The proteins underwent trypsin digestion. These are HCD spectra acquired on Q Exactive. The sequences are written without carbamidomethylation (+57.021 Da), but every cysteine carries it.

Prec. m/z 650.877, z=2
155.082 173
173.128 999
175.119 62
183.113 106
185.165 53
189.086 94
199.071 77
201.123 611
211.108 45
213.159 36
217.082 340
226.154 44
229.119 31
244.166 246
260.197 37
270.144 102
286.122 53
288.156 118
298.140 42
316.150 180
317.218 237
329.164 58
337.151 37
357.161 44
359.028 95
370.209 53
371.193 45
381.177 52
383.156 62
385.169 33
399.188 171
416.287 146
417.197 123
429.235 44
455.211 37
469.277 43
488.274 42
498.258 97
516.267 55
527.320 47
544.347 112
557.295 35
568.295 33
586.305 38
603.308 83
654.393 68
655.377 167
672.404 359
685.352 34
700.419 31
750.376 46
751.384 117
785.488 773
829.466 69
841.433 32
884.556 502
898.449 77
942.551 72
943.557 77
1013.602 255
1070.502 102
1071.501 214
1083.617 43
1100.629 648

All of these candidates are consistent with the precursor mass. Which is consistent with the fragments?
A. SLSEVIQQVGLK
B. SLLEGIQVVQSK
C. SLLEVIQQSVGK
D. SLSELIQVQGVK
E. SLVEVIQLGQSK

The answer is SLSEVIQQVGLK, option A.

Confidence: 99%
Peak annotations:
- a2, 173.128
- b2-H2O, 183.113
- int(VI-CO), 185.165
- int(SE-CO), 189.086
- int(SE-H2O), 199.071
- b2, 201.123
- int(EV-H2O), 211.108
- int(VI), 213.159
- int(SE), 217.082
- int(EV), 229.119
- y2, 260.197
- b3-H2O, 270.144
- b3, 288.156
- int(SEV-H2O), 298.140
- int(SEV), 316.150
- y3, 317.218
- int(IQQ), 370.209
- b4-H2O, 399.188
- y4, 416.287
- b4, 417.197
- int(LSEV), 429.235
- int(VIQQ), 469.277
- a5, 488.274
- b5-H2O, 498.258
- b5, 516.267
- y5-NH3, 527.320
- y5, 544.347
- y6-NH3, 655.377
- y6, 672.404
- y7, 785.488
- y8, 884.556
- y9, 1013.602
- y10, 1100.629